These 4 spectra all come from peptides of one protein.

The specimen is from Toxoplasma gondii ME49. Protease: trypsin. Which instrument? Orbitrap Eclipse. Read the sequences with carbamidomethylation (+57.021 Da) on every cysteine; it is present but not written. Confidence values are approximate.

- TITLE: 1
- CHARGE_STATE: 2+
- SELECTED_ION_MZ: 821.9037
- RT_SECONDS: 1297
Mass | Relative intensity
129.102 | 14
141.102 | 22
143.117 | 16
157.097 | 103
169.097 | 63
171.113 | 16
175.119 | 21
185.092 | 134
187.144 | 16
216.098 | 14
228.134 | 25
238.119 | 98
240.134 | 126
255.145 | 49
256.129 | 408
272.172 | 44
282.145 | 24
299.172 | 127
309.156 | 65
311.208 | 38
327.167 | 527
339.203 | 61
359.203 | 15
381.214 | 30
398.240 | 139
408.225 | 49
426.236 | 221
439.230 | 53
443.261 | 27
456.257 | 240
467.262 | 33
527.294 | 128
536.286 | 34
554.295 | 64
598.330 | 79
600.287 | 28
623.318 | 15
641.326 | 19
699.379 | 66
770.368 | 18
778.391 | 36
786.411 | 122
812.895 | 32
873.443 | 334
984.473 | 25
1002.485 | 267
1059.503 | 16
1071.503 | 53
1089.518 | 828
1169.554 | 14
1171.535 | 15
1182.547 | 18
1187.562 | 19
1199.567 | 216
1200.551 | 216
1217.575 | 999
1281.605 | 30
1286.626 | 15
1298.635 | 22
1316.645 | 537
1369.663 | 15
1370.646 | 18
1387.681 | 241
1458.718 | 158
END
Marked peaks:
141.102	internal PA-28
143.117	internal AV-28
157.097	a2
169.097	internal PA
171.113	internal AV
175.119	y1
185.092	b2
216.098	internal QS
228.134	a3
238.119	b3-18
240.134	internal PAA
255.145	y2-17
256.129	b3
272.172	y2
282.145	internal PSP
299.172	a4
309.156	b4-18
327.167	b4
339.203	internal PAAV
359.203	y3
398.240	a5
408.225	b5-18
426.236	b5
439.230	y4-17
456.257	y4
467.262	internal PAAVQ
527.294	y5
536.286	b6-18
554.295	b6
598.330	y6
600.287	y12-18^2
623.318	b7-18
641.326	b7
699.379	y7
770.368	b8
778.391	y16^2
786.411	y8
812.895	p-18^2
873.443	y9
984.473	y10-18
1002.485	y10
1071.503	y11-18
1089.518	y11
1169.554	b13-18
1187.562	b13
1199.567	y12-18
1200.551	y12-17
1217.575	y12
1298.635	y13-18
1316.645	y13
1369.663	y14-18
1370.646	y14-17
1387.681	y14
1458.718	y15
Top hit: SPAAVQSESSTAAPSPR
How sure: confident, 99%
Alternatives: none close

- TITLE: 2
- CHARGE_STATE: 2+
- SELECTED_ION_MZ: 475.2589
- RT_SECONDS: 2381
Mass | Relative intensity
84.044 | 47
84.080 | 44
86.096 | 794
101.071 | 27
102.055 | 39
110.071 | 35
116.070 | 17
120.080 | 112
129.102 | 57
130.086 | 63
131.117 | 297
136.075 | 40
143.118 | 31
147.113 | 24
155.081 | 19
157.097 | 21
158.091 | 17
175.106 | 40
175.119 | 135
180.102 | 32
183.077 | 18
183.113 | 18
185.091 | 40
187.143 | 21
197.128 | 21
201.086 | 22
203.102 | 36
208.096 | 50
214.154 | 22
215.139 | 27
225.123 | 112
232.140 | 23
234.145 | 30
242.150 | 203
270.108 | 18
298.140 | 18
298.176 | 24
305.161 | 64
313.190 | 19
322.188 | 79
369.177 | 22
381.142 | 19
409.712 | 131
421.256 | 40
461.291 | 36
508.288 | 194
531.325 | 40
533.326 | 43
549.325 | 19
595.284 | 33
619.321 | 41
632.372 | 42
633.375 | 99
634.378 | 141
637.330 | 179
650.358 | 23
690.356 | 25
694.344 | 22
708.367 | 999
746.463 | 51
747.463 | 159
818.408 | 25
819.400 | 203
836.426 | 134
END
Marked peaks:
84.044	imm(E-18)
86.096	imm(L/I)
101.071	imm(Q)
102.055	imm(E)
120.080	imm(F)
158.091	y1-17
175.119	y1
183.077	internal AE-18
201.086	internal AE
214.154	a2
225.123	b2-17
242.150	b2
305.161	y2-17
313.190	b3
322.188	y2
409.712	y7-18^2
421.256	y3
508.288	y4
619.321	y5-18
637.330	y5
690.356	y6-18
708.367	y6
818.408	y7-18
819.400	y7-17
836.426	y7
Top hit: LQAESVFR
How sure: confident, 99%
Alternatives: none close

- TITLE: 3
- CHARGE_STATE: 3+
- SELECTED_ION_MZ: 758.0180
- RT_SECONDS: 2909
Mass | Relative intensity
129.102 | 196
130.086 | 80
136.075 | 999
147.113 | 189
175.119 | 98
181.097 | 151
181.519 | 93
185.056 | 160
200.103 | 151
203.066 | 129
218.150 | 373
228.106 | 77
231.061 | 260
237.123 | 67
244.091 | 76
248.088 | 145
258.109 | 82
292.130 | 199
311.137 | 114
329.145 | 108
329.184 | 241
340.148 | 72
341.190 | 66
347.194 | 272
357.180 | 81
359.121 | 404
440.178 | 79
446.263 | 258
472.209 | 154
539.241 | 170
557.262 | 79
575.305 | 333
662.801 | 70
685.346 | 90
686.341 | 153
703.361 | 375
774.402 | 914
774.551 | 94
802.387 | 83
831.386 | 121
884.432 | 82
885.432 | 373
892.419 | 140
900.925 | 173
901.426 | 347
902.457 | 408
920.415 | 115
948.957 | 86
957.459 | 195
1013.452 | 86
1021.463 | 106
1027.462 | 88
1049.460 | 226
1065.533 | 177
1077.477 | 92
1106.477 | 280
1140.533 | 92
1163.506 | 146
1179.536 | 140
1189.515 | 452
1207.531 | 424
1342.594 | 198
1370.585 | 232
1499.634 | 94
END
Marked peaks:
129.102	y1-18
130.086	y1-17
136.075	imm(Y)
147.113	y1
200.103	internal QA
203.066	a2
218.150	y2
231.061	b2
258.109	internal QE
292.130	internal YQ
311.137	internal AQE-18
329.145	internal AQE
329.184	y3-18
347.194	y3
357.180	internal DQL
359.121	b3
446.263	y4
472.209	b4
575.305	y5
685.346	y6-18
686.341	y6-17
703.361	y6
774.402	y7
885.432	y8-17
892.419	y15-17^2
900.925	y15^2
901.426	y15^2 M+1
902.457	y8
920.415	b7
948.957	y16-17^2
957.459	y16^2
1021.463	a8
1049.460	b8
1065.533	y9
1106.477	b9
1179.536	a10
1189.515	b10-18
1207.531	b10
1342.594	a11
1370.585	b11
Top hit: DDQLYREEGTYQAQEVEAK
How sure: confident, 99%
Alternatives: none close

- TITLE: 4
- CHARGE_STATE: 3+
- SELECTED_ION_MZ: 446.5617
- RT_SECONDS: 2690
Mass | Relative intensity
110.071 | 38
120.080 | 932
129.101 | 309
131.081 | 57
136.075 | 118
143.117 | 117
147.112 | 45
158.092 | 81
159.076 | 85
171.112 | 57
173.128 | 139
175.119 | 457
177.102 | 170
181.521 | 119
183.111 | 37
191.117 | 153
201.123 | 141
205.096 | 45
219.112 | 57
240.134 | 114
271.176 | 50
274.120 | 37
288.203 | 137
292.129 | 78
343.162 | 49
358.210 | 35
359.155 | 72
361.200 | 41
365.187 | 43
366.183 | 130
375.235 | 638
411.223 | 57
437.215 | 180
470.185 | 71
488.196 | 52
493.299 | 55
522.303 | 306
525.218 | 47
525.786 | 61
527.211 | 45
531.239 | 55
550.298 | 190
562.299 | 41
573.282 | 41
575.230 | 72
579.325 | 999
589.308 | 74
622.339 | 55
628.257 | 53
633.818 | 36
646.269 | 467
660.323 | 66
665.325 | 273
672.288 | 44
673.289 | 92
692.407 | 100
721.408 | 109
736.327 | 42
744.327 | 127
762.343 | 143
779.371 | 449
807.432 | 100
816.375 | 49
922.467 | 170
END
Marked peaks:
120.080	imm(F)
131.081	a2
143.117	internal IG-28
158.092	y1-17
159.076	b2
171.112	internal IG
173.128	internal SL-28
175.119	y1
177.102	internal GF-28
183.111	internal SL-18
201.123	internal SL
205.096	internal GF
271.176	y2-17
274.120	internal GFS-18
288.203	y2
292.129	internal GFS
358.210	y3-17
359.155	internal KDD
375.235	y3
488.196	internal EKDD
522.303	y4
525.786	y9^2
531.239	b5
562.299	y5-17
573.282	b11-18^2
579.325	y5
628.257	b6-18
633.818	y11^2
646.269	b6
692.407	y6
807.432	y7
816.375	b8
922.467	y8
Top hit: ASEKDDIGFSLR
How sure: confident, 99%
Alternatives: none close

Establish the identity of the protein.
GCN1, putative (TGME49_231480, S8GK91).